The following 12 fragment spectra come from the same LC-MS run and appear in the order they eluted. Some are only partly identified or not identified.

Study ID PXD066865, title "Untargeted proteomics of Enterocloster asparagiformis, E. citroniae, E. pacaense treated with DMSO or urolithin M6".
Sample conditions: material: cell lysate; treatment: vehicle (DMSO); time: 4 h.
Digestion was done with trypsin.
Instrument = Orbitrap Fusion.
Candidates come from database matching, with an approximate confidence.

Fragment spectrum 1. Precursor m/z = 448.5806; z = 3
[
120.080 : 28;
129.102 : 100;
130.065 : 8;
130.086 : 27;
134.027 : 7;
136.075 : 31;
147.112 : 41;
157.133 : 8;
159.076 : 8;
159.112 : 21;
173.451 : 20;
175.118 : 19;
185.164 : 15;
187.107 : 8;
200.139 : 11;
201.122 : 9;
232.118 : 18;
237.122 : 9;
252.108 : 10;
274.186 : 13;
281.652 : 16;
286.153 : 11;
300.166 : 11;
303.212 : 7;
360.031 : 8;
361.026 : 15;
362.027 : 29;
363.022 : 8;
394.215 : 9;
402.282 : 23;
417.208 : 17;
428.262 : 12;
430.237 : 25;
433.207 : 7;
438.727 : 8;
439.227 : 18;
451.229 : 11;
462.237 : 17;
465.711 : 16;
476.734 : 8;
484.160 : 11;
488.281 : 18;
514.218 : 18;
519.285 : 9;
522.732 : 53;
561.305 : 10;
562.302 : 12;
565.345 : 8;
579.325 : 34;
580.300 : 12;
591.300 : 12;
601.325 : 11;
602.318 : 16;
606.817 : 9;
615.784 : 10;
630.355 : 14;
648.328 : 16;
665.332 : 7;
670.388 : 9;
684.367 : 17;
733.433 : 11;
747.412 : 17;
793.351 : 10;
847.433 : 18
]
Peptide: VGQLVAQEASK(cm)R
How sure: very weak
Measured neutral mass: 1342.720 Da
Peak labels:
a2: 129.102
y3-H2O: 430.237
y1: 175.118
y7: 847.433
y5: 648.328
y4: 519.285

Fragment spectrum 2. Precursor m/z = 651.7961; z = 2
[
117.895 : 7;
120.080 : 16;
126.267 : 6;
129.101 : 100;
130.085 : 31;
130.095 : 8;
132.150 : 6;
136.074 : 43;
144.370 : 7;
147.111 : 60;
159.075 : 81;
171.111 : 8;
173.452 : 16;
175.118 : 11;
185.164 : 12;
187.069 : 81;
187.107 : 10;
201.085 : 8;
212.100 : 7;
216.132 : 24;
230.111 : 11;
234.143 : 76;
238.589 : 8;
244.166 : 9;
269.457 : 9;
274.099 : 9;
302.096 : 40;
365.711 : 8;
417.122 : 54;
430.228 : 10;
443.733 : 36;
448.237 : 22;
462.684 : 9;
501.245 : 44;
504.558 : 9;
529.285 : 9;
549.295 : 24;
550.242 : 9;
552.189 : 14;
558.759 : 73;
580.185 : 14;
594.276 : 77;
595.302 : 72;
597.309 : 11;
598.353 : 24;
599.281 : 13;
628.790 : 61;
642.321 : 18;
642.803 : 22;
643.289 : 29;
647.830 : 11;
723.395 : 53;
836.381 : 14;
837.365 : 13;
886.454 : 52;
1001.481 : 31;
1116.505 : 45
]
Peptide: DADDYKFS(fo)VSK
How sure: strong
Mods: formylation on S8
Precursor mass error: +0.1 ppm
Intensity explained: 74%
Bond coverage: 9 of 10
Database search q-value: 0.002
From protein: Cell wall-binding repeat protein (CLOSTASPAR_06705, C0DBP8)
Measured neutral mass: 1301.578 Da
Stretches of unproven order: S8-V9
Peak labels:
y1-H2O: 129.101
a2: 159.075
b2: 187.069
y10²⁺: 594.276
y2: 234.143
y9²⁺: 558.759
y5: 595.302
y1: 147.111
b4: 417.122
y6: 723.395
y7: 886.454
y9: 1116.505
y8²⁺: 501.245
immonium Y: 136.074
b3: 302.096
y7²⁺: 443.733
y8: 1001.481
y1-NH3: 130.085
y2-H2O: 216.132
y4: 448.237
immonium F: 120.080
a5: 552.189
b5: 580.185
int. VS: 187.107
y4-H2O: 430.228
y9-NH3²⁺: 550.242
a3: 274.099

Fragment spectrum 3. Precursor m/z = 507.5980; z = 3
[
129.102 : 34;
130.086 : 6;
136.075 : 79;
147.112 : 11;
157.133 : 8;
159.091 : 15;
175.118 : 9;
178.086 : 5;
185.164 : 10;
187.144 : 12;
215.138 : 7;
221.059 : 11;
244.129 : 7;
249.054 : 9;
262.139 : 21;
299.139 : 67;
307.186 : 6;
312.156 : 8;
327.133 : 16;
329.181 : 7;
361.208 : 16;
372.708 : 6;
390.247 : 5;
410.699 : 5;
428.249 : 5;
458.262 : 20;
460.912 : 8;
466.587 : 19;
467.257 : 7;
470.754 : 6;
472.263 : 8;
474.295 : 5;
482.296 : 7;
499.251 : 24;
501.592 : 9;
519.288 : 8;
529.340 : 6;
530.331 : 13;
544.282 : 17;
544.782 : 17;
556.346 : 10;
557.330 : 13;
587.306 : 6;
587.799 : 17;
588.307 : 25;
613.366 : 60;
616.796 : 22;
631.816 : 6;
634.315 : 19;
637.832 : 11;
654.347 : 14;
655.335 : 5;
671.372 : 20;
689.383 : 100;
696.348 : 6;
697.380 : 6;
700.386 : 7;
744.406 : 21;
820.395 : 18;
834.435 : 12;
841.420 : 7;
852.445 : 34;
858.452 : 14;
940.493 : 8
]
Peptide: KELDTLWDESKR picked at isotope +1
How sure: strong
Mods: none
Intensity explained: 14%
Bond coverage: 8 of 11
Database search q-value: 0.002
Measured neutral mass: 1519.772 Da (M+1 peak)
Stretches of unproven order: L3-T5, S10-K11
Peak labels:
b5 13C: 588.307
y5: 634.315
y6: 820.395
immonium W: 159.091
p-NH3³⁺: 501.592
y1: 175.118
y4: 519.288
b6: 700.386
y11²⁺: 696.348
b5: 587.306
y10²⁺: 631.816
y3: 390.247
y6²⁺: 410.699

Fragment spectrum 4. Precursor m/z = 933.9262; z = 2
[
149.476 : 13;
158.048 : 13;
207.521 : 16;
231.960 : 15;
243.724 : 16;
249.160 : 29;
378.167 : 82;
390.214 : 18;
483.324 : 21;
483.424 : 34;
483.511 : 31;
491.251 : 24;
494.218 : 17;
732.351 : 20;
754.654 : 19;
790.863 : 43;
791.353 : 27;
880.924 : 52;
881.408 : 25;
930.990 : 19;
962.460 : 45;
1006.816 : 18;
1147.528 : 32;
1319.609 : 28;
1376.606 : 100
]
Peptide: VDYIGGDGQTES(fo)NITNR
How sure: very weak
Next best: VDYIGGDGQT(fo)ESNITNR - very weak
Localization is not certain.
Measured neutral mass: 1865.838 Da
Peak labels (best match):
y13: 1376.606
b3: 378.167
y8: 962.460
y10: 1147.528
b4: 491.251
y6: 732.351
y3: 390.214

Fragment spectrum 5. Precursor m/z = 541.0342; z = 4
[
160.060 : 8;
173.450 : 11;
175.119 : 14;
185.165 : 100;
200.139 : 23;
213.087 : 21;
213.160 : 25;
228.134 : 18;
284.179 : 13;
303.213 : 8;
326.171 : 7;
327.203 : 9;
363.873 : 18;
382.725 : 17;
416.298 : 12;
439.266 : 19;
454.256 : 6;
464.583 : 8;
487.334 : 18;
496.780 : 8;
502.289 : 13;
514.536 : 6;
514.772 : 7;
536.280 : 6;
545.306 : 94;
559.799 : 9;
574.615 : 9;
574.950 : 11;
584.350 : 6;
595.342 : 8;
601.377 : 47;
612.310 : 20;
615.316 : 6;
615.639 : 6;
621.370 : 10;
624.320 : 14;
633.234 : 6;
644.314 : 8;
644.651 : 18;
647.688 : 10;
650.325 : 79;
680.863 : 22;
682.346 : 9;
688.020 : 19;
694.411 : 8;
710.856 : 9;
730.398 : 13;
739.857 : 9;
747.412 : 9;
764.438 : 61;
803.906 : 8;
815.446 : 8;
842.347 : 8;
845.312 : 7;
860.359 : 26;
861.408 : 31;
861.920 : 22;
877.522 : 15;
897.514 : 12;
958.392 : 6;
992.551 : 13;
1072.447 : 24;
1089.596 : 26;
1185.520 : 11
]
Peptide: VINLDK(cm)DSEPDIYNAIKR
How sure: weak
Measured neutral mass: 2160.108 Da
Peak labels:
a2: 185.165
y9²⁺: 545.306
y16³⁺: 650.325
y6: 764.438
y5: 601.377
y9: 1089.596
b2: 213.160
y3-NH3²⁺: 200.139
int. PD: 213.087
y15³⁺: 612.310
y7²⁺: 439.266
y17³⁺: 688.020
int. IN: 228.134
y4: 487.334
y9³⁺: 363.873
y6²⁺: 382.725
y7: 877.522
y1: 175.119
y8: 992.551
y3: 416.298
y14³⁺ 13C: 574.950
y14³⁺: 574.615
y6-NH3: 747.412
b3: 327.203
y12²⁺: 710.856
y8²⁺: 496.780
y2: 303.213
y13²⁺: 803.906
int. PDI: 326.171
y5-NH3: 584.350

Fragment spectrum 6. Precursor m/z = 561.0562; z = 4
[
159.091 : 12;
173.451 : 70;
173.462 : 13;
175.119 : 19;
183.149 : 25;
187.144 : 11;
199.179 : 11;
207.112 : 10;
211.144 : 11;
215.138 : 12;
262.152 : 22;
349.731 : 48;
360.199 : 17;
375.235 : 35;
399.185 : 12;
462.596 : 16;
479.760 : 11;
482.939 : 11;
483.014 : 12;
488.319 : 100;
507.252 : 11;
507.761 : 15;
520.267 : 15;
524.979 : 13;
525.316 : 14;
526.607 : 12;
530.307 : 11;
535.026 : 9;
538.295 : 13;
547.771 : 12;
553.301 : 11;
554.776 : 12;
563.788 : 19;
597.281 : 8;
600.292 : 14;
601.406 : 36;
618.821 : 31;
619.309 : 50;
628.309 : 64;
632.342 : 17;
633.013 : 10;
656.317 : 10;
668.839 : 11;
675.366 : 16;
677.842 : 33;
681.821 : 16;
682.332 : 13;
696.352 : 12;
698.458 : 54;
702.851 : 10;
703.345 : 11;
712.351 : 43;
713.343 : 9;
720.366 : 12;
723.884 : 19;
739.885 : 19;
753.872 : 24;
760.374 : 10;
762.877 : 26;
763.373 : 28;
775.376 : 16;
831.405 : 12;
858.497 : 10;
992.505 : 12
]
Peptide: EIHLREGYQEVSTPIILSR picked at isotope +1
How sure: very strong
Mods: none
Intensity explained: 51%
Bond coverage: 9 of 18
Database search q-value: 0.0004
From protein: Threonine--tRNA ligase (thrS, C0CWD1)
Measured neutral mass: 2240.196 Da (M+1 peak)
Stretches of unproven order: E1-Q9, S12-T13
Peak labels:
y4: 488.319
b10²⁺: 628.309
y6: 698.458
b10-H2O²⁺: 619.309
y6²⁺: 349.731
b12-H2O²⁺: 712.351
y5: 601.406
y3: 375.235
b11²⁺: 677.842
b13-NH3²⁺: 763.373
b13-H2O²⁺: 762.877
int. PI-CO: 183.149
y2: 262.152
b9²⁺: 563.788
y1: 175.119
b5-NH3: 632.342
a2: 215.138
b9-H2O²⁺: 554.776
int. PI: 211.144
b11-H2O²⁺: 668.839

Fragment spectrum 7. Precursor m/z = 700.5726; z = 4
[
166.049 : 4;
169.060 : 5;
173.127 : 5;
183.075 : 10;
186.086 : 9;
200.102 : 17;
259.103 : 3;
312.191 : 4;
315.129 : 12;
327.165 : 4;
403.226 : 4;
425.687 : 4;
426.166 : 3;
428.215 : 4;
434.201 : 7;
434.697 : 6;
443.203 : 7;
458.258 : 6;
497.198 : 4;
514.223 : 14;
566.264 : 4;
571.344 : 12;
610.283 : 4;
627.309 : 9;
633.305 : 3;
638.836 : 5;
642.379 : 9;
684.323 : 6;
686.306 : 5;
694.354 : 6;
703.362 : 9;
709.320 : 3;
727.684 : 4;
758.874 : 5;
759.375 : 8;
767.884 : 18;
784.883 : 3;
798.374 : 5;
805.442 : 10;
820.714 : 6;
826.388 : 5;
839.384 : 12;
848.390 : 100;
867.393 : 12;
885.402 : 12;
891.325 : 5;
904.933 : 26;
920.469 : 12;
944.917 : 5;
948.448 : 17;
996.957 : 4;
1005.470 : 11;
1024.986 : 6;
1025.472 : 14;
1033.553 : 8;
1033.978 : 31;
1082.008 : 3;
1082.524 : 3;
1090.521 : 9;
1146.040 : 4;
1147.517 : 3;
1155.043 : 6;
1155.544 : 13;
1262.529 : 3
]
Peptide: AQGQEIGNSLC[+58.0055]EEDK[+58.0055]LDYALEMVK
How sure: very weak
Next best: AQGQEIGNSLC[+58.0055]EEDKLDYALEMVK[+58.0055] - very weak
Localization is not certain.
Measured neutral mass: 2798.261 Da
Peak labels (best match):
y21³⁺: 848.390
b2: 200.102
b5: 514.223
int. GQE: 315.129
b9: 885.402
y22³⁺: 867.393
b2-NH3: 183.075
b6: 627.309
b7: 684.323
b8: 798.374
b5-NH3: 497.198
int. GQEI: 428.215
b6-NH3: 610.283
int. GNS: 259.103
b20²⁺: 1147.517

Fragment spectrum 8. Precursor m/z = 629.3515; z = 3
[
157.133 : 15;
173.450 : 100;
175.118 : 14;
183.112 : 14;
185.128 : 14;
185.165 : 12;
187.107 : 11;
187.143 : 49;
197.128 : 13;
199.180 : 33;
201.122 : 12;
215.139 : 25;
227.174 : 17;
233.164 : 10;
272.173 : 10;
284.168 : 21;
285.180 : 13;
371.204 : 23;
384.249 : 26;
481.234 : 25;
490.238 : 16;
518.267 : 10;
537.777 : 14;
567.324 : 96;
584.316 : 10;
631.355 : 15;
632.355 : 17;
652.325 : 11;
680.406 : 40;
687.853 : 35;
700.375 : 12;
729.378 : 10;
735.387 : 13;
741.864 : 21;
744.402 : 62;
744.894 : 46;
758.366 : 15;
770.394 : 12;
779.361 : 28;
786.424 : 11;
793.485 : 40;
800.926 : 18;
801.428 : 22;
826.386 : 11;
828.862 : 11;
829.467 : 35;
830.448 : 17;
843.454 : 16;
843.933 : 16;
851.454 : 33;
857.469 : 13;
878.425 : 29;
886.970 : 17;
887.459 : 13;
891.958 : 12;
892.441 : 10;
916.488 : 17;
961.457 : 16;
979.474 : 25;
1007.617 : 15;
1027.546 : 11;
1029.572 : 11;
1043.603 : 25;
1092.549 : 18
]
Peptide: YDKDSGLVTLLLPVSHK picked at isotope +1
How sure: very strong
Mods: none
Intensity explained: 31%
Bond coverage: 8 of 16
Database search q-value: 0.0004
From protein: Uncharacterized protein (ABID13_002891, A0A3E2VS04)
Measured neutral mass: 1885.033 Da (M+1 peak)
Stretches of unproven order: Y1-L7, P13-V14, H16-K17
Peak labels:
y5: 567.324
y7: 793.485
y6: 680.406
b8: 878.425
b7: 779.361
b9: 979.474
b9-H2O²⁺: 481.234
y3: 371.204
b15²⁺: 801.428
y2: 284.168
b10: 1092.549
b9²⁺: 490.238
b9-H2O: 961.457
y9: 1007.617
b10-H2O²⁺: 537.777

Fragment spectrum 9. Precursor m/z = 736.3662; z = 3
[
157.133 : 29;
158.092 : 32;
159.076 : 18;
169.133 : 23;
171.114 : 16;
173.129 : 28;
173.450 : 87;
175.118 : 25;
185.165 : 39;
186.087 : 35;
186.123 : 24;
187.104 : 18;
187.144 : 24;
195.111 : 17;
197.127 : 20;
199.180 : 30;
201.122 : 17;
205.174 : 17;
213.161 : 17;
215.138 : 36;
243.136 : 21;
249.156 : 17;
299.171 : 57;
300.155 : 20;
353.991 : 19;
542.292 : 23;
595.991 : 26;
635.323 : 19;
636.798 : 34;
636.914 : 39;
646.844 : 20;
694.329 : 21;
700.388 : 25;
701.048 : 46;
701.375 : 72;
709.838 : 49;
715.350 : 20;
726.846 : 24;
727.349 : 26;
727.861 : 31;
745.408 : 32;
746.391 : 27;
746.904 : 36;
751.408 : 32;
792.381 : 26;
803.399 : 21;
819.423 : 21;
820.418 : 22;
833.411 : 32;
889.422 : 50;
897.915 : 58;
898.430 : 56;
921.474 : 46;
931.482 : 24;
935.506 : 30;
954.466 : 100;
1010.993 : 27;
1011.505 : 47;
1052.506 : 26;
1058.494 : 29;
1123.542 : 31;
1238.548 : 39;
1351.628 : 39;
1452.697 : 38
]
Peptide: NALLENVTLDADGKIDFDDK picked at isotope +1
How sure: strong
Mods: none
Intensity explained: 31%
Bond coverage: 9 of 19
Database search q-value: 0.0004
Measured neutral mass: 2206.077 Da (M+1 peak)
Stretches of unproven order: N1-A2, N6-V7, D12-K20
Peak labels:
y17²⁺: 954.466
y16²⁺: 897.915
b3: 299.171
y16-NH3²⁺: 889.422
y11: 1238.548
y12: 1351.628
y13: 1452.697
b2: 186.087
a2: 158.092
y15²⁺: 833.411
y10: 1123.542
y18²⁺: 1010.993
y13²⁺ 13C: 727.349
y9: 1052.506
y13²⁺: 726.846
int. LDA: 300.155

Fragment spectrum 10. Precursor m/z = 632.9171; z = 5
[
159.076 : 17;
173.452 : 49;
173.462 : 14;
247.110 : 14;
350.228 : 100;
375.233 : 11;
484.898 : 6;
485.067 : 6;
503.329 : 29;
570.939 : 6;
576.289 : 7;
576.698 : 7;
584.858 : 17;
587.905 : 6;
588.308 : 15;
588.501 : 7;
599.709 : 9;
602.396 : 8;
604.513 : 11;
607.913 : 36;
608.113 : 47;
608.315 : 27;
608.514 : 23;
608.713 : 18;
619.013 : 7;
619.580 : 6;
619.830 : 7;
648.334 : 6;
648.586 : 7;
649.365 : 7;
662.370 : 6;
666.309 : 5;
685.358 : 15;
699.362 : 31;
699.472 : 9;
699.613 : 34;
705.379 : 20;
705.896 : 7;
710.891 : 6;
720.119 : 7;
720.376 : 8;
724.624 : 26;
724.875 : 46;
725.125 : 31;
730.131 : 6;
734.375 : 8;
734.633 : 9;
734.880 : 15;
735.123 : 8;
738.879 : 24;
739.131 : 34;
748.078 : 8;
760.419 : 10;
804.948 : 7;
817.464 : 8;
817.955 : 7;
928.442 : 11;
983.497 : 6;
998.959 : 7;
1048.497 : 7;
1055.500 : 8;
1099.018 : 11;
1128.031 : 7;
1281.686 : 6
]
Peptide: VGC[+58.0055]GFDAYKEEFVDMIEAGILDPVKVTR picked at isotope +1
How sure: weak
Measured neutral mass: 3159.549 Da (M+1 peak)
Peak labels:
y6²⁺: 350.228
y4: 503.329
y11²⁺: 584.858
y3: 375.233
y5: 602.396

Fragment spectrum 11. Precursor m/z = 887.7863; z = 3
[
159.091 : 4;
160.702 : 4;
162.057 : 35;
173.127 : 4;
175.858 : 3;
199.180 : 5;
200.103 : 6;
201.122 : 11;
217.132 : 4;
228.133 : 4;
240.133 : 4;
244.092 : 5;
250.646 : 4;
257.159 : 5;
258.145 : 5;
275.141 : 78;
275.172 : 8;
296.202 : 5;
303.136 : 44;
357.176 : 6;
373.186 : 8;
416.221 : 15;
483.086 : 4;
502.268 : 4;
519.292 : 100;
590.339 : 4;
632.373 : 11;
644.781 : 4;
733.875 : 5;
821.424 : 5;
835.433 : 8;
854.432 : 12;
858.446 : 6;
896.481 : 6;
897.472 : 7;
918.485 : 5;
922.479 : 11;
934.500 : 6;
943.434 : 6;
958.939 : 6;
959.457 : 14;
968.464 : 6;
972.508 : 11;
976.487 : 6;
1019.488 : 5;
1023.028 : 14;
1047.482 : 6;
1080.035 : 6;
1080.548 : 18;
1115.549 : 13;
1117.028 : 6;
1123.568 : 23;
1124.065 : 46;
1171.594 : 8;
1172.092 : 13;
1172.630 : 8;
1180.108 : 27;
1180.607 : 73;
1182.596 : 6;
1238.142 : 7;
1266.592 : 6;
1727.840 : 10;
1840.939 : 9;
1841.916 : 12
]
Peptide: (ac)-M(ox)ILSDTVEQREEALNELIPFQK
How sure: very weak
Measured neutral mass: 2660.337 Da
Peak labels:
y4: 519.292
a2: 275.141
y20²⁺ 13C: 1180.607
y19²⁺ 13C: 1124.065
b2: 303.136
a1: 162.057
y20²⁺: 1180.108
y19²⁺: 1123.568
b3: 416.221
y20-NH3²⁺ 13C: 1172.092
y5: 632.373
y15²⁺: 922.479
int. LS: 201.122
y20-NH3²⁺: 1171.594
int. PFQ: 373.186
y2: 275.172
b16²⁺: 958.939
int. VEQ: 357.176
y2-NH3: 258.145
y2-H2O: 257.159
int. NE: 244.092
y4-NH3: 502.268
int. LN: 228.133
int. LS-CO: 173.127

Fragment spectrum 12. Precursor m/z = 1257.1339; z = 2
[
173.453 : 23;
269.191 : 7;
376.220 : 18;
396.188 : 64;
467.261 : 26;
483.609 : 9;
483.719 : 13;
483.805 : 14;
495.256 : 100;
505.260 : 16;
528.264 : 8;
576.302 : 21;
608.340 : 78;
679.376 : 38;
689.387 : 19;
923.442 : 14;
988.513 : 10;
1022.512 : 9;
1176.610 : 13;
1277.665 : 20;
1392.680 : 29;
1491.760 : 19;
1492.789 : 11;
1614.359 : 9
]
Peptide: LN(-nh3)GQVLAEDVVDTSTGEILAEAGTK
How sure: moderate
Next best: LNGQ(-nh3)VLAEDVVDTSTGEILAEAGTK - very weak
Localization is not certain.
Measured neutral mass: 2512.253 Da
Peak labels (best match):
b5: 495.256
b6: 608.340
b4: 396.188
b7: 679.376
y14: 1392.680
a5: 467.261
y6: 576.302
y13: 1277.665
y15: 1491.760
y7: 689.387
y4: 376.220
y5: 505.260
b9: 923.442
y12: 1176.610
y10: 988.513
b10: 1022.512